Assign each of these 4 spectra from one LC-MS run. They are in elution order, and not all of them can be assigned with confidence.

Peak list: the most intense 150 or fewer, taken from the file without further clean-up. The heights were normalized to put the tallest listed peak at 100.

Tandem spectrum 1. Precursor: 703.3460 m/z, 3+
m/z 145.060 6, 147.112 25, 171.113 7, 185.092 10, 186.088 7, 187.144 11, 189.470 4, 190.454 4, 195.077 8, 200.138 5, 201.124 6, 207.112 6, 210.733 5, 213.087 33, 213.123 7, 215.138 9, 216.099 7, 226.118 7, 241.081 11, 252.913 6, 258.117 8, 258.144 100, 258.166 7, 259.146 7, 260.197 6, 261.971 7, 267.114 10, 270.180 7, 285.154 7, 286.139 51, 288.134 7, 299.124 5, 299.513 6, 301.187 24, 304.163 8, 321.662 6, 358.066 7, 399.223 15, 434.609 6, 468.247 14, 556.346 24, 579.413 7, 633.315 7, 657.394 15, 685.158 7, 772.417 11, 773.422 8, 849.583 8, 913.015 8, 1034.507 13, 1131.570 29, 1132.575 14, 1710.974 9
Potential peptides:
* (+57.02)-DILSFSAGEPDFDTPQAIK	moderate, 70%
Peak assignments: 145.060 -> a1, 147.112 -> y1, 185.092 -> int(PD-CO), 201.124 -> int(LS), 213.087 -> int(PD), 216.099 -> int(SAG), 226.118 -> int(PQ), 258.144 -> a2, 259.146 -> a2 13C, 260.197 -> y2, 286.139 -> b2, 399.223 -> b3, 468.247 -> b4-H2O, 556.346 -> y5, 633.315 -> b5, 657.394 -> y6, 772.417 -> y7, 773.422 -> y7 13C, 1034.507 -> y9, 1131.570 -> y10, 1132.575 -> y10 13C

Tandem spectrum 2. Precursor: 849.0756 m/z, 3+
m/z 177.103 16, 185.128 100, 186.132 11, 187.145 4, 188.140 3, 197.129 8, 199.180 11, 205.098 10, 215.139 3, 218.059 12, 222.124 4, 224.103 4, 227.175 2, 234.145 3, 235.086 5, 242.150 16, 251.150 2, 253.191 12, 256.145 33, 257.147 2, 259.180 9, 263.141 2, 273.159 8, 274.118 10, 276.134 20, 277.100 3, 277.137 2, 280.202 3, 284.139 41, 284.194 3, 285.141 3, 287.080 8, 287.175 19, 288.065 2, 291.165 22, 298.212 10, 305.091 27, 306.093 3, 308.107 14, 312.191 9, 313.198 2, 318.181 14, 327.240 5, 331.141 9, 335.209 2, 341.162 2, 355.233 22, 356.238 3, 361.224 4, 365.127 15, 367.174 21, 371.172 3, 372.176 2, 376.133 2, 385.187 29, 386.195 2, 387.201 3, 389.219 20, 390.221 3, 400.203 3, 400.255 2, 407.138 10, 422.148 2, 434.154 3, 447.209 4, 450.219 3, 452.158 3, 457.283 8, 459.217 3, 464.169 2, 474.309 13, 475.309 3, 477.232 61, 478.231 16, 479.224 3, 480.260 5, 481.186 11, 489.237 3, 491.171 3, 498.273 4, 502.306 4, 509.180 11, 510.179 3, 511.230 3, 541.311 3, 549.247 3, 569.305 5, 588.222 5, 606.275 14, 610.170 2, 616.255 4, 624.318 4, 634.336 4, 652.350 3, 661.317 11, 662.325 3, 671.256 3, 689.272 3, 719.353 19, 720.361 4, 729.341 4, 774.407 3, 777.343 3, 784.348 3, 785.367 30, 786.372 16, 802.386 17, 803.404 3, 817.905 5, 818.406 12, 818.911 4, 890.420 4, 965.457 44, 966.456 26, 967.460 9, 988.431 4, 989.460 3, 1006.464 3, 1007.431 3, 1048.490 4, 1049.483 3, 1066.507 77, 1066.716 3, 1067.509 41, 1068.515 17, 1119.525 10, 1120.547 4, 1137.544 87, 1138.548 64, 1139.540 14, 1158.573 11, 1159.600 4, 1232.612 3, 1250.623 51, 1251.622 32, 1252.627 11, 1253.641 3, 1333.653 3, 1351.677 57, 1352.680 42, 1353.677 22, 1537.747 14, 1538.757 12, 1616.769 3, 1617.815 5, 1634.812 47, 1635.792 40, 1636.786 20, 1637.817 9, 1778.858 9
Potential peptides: unassigned

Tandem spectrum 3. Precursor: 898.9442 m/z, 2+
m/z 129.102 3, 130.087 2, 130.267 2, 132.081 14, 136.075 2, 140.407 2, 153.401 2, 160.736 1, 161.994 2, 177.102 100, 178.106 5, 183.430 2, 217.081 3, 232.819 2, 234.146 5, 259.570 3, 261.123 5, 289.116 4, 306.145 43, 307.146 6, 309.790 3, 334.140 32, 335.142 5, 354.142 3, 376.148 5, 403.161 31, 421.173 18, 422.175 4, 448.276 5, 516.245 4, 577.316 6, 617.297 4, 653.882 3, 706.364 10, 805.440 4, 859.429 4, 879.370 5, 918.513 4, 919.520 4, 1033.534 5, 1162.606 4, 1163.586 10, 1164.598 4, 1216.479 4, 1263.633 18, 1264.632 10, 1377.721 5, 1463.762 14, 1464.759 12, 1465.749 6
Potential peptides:
* (+57.02)-FESLTEDLVEETISK	low, 55%
* FE(+57.02)SLTEDLVEETISK	very low, 15%
The site of the modification is ambiguous.
Peak assignments (top candidate): 129.102 -> y1-H2O, 130.087 -> y1-NH3, 177.102 -> a1, 178.106 -> a1 13C, 217.081 -> int(ES), 234.146 -> y2, 306.145 -> a2, 307.146 -> a2 13C, 334.140 -> b2, 335.142 -> b2 13C, 403.161 -> b3-H2O, 421.173 -> b3, 422.175 -> b3 13C, 448.276 -> y4, 516.245 -> b4-H2O, 577.316 -> y5, 617.297 -> b5-H2O, 706.364 -> y6, 805.440 -> y7, 879.370 -> b7, 918.513 -> y8, 919.520 -> y8 13C, 1033.534 -> y9, 1263.633 -> y11, 1264.632 -> y11 13C, 1463.762 -> y13, 1464.759 -> y13 13C, 1465.749 -> y13 13C2

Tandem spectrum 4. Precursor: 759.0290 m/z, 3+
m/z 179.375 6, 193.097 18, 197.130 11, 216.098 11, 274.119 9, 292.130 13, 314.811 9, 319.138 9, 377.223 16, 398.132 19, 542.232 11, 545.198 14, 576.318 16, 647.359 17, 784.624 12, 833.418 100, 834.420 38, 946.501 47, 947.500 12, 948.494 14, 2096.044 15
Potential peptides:
* EDNGFFISAGYQIGEAAQMVK	high, 90%
Peak assignments: 216.098 -> int(SAG), 292.130 -> int(YQ), 319.138 -> int(NGF), 377.223 -> y3, 398.132 -> b4-H2O, 545.198 -> b5-H2O, 576.318 -> y5, 647.359 -> y6, 833.418 -> y8, 834.420 -> y8 13C, 946.501 -> y9, 947.500 -> y9 13C, 948.494 -> y9 13C2

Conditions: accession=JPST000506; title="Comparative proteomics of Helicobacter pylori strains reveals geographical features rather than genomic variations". Conditions of this sample: organism: Helicobacter pylori. The peptides result from digestion with trypsin.